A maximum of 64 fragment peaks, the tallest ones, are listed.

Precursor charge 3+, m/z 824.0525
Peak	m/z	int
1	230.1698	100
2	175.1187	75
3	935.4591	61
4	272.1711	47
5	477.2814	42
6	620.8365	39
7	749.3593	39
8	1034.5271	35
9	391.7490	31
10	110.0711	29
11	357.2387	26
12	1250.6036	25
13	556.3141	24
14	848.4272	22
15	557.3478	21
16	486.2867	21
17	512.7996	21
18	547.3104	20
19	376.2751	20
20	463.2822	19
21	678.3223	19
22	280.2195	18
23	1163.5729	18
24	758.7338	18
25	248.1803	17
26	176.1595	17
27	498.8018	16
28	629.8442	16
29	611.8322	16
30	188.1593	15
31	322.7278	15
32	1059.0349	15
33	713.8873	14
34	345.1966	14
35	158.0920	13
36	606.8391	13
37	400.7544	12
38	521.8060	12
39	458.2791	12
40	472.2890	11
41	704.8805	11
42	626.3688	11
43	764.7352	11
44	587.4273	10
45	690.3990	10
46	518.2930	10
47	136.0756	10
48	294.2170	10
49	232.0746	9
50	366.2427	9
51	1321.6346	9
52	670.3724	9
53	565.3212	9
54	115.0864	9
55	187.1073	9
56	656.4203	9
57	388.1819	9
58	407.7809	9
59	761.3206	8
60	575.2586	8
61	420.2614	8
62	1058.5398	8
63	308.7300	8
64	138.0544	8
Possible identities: {"(+229.16)-K(+229.16)GS(+79.97)S(+79.97)GNASEVSVAC(+57.02)LTER": "45%", "(+229.16)-K(+229.16)GSS(+79.97)GNAS(+79.97)EVSVAC(+57.02)LTER": "30%", "(+229.16)-K(+229.16)GS(+79.97)SGNAS(+79.97)EVSVAC(+57.02)LTER": "20%"}
Localization is not certain.
Protein: Cytospin-A (SPECC1L, Q69YQ0)
Organism: Homo sapiens
Peaks accounted for for the first candidate: 175.1187 y1 | 518.2930 y4 | 678.3223 y5 | 749.3593 y6 | 848.4272 y7 | 935.4591 y8 | 1034.5271 y9 | 1163.5729 y10 | 1250.6036 y11 | 1321.6346 y12 | 587.4273 b1 | 294.2170 b1^2+ | 322.7278 b2^2+ | 575.2586 b6^2+ | 158.0920 y1-NH3 | 388.1819 y3-NH3 | 357.2387 b3-H3PO4^2+ | 230.1698 cleaved tag

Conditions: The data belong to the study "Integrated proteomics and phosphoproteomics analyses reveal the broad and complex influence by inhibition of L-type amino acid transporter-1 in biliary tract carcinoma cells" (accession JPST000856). organism=Homo sapiens. The sample: strain: KKU-100; material: biliary tract cancer cells; extract: IMAC phosphopeptide enrichment. Protein digestion was performed with trypsin. Analysis was carried out on Q Exactive.